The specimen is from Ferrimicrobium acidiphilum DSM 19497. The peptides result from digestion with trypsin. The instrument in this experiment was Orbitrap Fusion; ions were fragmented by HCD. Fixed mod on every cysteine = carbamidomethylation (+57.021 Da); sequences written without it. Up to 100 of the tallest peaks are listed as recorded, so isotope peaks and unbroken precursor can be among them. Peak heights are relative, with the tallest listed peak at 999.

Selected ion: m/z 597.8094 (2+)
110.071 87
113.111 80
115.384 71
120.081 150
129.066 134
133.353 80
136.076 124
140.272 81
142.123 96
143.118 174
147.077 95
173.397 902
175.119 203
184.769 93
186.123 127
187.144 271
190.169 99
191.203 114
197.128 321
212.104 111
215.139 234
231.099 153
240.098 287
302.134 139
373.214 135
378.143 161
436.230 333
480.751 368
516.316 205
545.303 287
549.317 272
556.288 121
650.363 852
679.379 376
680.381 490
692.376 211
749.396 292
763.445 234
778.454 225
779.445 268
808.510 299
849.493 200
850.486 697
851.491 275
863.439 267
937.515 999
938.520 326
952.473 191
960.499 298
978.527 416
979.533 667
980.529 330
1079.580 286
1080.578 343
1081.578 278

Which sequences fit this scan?
EQSSLTIFNR
Est. probability: 99%

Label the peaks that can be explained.
m/z 175.119: y1
m/z 436.230: y3
m/z 549.317: y4
m/z 650.363: y5
m/z 763.445: y6
m/z 850.486: y7
m/z 937.515: y8
m/z 240.098: b2-H2O
m/z 120.081: F immonium
m/z 851.491: y7 isotope
m/z 938.520: y8 isotope
Probable second peptide in the scan: ITEAVYLVER, charge 2, m/z 596.83; its peaks: b2 215.139, y4 516.316, y5 679.379, y8 978.527, y9 1079.580